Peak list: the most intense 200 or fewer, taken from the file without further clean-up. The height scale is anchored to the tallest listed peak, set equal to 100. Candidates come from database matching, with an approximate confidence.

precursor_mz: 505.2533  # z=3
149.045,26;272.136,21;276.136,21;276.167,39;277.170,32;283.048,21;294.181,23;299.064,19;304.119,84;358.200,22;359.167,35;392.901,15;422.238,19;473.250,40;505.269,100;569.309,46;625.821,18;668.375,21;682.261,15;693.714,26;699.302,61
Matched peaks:
ion	m/z
y2 +FK	294.181
y3 +Q	422.238
y4 +F	569.309
y5 +V	668.375
b2 +RD	272.136
b3 +S	359.167
b6 +PQD	699.302
Proposed peptide: RDSPQDFVFQFK
Chance of being right: 99%
Modified residues: none
Share of listed intensity explained: 32%
Bonds covered: 7 of 11
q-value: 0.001
Precursor neutral mass: 1512.738 Da
Peptide ends: one end was not made by the enzyme
Stretches of unproven order: R1-D2, P4-D6, F11-K12

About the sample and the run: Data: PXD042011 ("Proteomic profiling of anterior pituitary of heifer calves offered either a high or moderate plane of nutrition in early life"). Sample species: Bos taurus. Experimental condition: material: anterior pituitary; time: 21 weeks of age. Proteolysis was carried out with trypsin. Mass spectrometer Q Exactive HF, fragmentation HCD.